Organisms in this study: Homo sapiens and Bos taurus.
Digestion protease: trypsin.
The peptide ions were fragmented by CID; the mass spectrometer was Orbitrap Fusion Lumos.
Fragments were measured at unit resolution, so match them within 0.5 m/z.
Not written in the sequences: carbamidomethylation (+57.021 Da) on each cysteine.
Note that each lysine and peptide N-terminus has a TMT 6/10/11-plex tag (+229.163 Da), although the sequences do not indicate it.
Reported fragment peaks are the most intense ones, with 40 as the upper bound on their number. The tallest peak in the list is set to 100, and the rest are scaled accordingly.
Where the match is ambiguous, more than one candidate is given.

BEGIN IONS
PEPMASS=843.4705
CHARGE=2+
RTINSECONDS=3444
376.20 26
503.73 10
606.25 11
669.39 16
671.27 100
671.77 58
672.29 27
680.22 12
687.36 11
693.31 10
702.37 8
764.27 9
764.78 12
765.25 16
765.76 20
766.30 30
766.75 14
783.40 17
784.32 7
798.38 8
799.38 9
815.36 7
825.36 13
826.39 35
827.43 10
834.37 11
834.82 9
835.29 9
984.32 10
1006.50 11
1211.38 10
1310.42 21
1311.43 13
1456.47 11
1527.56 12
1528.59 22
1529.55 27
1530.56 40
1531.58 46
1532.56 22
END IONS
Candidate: DKMCSMVK (confident)
Modified residues: only the fixed ones; Chemical formula: C63[13C]12H131N14[15N]3O19S3; Calculated monoisotopic mass: 1684.9283 Da; Cleavages seen: 6 of 7; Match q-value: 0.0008; Neutral mass: 1684.926 Da
Ion assignments: 671.27 [y7²⁺], 376.20 [y1], 1310.42 [b7], 1311.43 [b7+i], 834.37 [p-H2O²⁺], 606.25 [y3], 984.32 [y6], 1211.38 [b6], 693.31 [y4], 702.37 [b2], 815.36 [b3-H2O]